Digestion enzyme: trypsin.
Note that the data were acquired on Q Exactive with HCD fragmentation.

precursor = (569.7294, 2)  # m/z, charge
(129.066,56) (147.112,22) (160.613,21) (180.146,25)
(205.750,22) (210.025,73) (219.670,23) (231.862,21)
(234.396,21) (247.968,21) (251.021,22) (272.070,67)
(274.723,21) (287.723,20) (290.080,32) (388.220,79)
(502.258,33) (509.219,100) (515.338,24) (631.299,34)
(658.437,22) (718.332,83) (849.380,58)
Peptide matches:
1. EC(+57.02)MSENPSGK 0.99
Molecular formula: C43H71N13O19S2; Monoisotopic mass: 1137.4431 Da; Mass error: +1.0 ppm; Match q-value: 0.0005; Residues whose order the peaks leave open: E1-C2, P7-G9
Fragment assignments: 147.112 [y1], 272.070 [b2-H2O], 290.080 [b2], 388.220 [y4], 502.258 [y5], 631.299 [y6], 718.332 [y7], 849.380 [y8]